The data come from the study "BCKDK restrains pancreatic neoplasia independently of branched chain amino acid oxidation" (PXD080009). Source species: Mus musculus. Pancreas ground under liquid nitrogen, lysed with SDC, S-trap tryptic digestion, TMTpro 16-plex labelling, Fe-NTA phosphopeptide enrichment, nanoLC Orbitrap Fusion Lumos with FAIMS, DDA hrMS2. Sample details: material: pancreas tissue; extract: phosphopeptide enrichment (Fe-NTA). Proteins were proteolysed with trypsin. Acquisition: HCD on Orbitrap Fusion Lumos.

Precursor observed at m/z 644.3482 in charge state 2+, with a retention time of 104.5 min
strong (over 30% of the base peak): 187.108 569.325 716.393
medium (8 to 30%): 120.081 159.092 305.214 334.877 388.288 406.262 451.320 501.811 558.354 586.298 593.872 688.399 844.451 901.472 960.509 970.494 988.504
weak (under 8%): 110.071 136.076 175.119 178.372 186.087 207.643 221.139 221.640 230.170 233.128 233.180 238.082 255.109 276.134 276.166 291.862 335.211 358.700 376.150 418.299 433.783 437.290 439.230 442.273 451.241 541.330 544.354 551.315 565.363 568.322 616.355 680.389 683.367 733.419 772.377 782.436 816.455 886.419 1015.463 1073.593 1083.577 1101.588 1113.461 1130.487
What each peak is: 120.08 [immonium F]; 136.08 [immonium Y]; 186.09 [int QG]; 187.11 [y_2]; 276.13 [int FQ]; 305.21 [cleaved tag]; 406.26 [b_1]; 541.33 [a_2]; 551.32 [b_2-H2O]; 569.33 [b_2]; 688.40 [a_3]; 716.39 [b_3]; 816.46 [a_4]; 844.45 [b_4]; 901.47 [b_5]; 960.51 [a_6]; 970.49 [b_6-H2O]; 988.50 [b_6]; 1073.59 [a_7]; 1083.58 [b_7-H2O]; 1101.59 [b_7]
Proposed peptides:
  (tmtpro)-TYFQGSLPA 99%
Elemental formula: C54[13C]7H91N11[15N]2O17 | Calculated mass: 1286.6831 Da | Precursor error: -1.0 ppm | Matched intensity: 62% | Cleavages seen: 7 of 8 | Source protein: 2-iminobutanoate/2-iminopropanoate deaminase (Rida, P52760) | Organism: Mus musculus | Observed mass: 1286.682 Da | Termini: one end was not made by the enzyme | Order not fixed by the main ion series: P8-A9